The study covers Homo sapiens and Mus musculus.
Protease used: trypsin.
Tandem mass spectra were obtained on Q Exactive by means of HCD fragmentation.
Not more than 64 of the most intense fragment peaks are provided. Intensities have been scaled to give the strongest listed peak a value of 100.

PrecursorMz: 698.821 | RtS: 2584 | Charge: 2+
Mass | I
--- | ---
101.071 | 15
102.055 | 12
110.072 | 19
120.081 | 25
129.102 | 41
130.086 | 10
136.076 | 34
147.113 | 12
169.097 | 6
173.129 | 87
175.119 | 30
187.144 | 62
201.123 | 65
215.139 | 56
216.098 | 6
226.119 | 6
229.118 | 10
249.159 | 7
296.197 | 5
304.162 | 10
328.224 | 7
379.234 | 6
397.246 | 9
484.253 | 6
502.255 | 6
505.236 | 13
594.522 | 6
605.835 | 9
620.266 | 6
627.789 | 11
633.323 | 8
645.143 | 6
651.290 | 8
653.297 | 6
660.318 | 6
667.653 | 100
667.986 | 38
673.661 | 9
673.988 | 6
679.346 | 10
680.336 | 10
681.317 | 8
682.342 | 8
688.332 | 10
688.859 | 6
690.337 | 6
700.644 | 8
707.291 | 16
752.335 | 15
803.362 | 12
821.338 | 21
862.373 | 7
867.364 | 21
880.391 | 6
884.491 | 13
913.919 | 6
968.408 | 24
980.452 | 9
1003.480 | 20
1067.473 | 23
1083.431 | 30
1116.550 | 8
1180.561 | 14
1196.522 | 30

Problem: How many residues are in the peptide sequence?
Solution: Residue count: 12.

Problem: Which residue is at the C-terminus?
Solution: Arginine, R.

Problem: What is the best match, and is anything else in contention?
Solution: TVLDFNSDSNER [almost certain]

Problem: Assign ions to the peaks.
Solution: 102.06 immonium E, 120.08 immonium F, 173.13 a2, 175.12 y1, 201.12 b2, 296.20 b3-H2O, 304.16 y2, 505.24 y4, 620.27 y5, 707.29 y6, 821.34 y7, 968.41 y8, 1083.43 y9, 1196.52 y10
Probably co-isolated: TIISLDTSQM(ox)NR (2+, m/z 697.85): 215.14 b2, 328.22 b3, 651.29 y5, 752.34 y6, 867.36 y7, 980.45 y8, 1067.47 y9, 1180.56 y10